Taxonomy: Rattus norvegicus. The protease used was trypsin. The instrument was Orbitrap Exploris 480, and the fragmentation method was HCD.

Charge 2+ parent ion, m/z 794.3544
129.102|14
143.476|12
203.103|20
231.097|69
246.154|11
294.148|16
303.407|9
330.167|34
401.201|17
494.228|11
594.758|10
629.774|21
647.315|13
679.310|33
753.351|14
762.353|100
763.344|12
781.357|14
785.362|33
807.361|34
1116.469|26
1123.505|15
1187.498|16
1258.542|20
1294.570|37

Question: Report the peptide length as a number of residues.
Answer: The peptide has 15 residues.

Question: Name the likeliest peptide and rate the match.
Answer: TEVAAGDHPTDAEM(ox)K (0.99)

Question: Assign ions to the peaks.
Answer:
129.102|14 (y1-H2O)
143.476|12 (unassigned)
203.103|20 (a2)
231.097|69 (b2)
246.154|11 (unassigned)
294.148|16 (y2)
303.407|9 (unassigned)
330.167|34 (b3)
401.201|17 (b4)
494.228|11 (y4)
594.758|10 (unassigned)
629.774|21 (y12++)
647.315|13 (unassigned)
679.310|33 (y13++)
753.351|14 (a8)
762.353|100 (parent-CH4SO++)
763.344|12 (b8-H2O)
781.357|14 (b8)
785.362|33 (unassigned)
807.361|34 (y7)
1116.469|26 (y10)
1123.505|15 (y11-CH4SO)
1187.498|16 (y11)
1258.542|20 (y12)
1294.570|37 (b13)

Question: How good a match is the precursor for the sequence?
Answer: Calculated m/z 794.3514 implies an error of +3.8 ppm.

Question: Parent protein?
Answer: Peptidyl-prolyl cis-trans isomerase FKBP4 (Fkbp4, Q9QVC8), residues 427 to 441.

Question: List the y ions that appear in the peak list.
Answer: y2, y4, y7, y10, y11, y12 and y13.

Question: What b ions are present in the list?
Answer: b2, b3, b4, b8 and b13.